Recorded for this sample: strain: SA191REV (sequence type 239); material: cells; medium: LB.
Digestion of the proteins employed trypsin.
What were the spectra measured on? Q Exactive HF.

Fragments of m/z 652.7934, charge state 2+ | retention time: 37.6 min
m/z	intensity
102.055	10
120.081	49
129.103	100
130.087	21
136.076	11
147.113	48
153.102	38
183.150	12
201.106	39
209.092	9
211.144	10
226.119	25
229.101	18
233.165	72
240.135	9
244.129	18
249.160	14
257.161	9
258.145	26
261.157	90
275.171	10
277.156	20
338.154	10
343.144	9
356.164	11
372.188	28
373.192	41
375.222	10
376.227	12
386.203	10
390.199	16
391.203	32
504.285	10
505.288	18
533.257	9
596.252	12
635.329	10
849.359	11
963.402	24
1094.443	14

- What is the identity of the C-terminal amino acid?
  K (lysine).

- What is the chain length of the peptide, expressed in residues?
  A total of 11 residues.

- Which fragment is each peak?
  147.113 is y1 +K | 275.171 is y2 +Q | 533.257 is y4 +EE | 849.359 is y7 +SND | 963.402 is y8 +N | 1094.443 is y9 +M | 596.252 is y10++ +P | 211.144 is b2 +IP | 129.103 is y1-H2O | 130.087 is y1-NH3 | 257.161 is y2-H2O | 258.145 is y2-NH3 | 386.203 is y3-H2O | 183.150 is a2 | 343.144 is PMN internal | 102.055 is imm E

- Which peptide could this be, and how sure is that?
  IPMNSNDEEQK - 99%

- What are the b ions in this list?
  b2.

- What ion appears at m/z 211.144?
  The identity of the m/z 211.144 peak is b2: the first 2 residues (IP), charge 1+.

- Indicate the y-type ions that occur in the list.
  y1, y2, y4, y7, y8, y9 and y10.

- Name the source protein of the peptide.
  Valine--tRNA ligase (valS, Q931Q1), residues 652 to 662.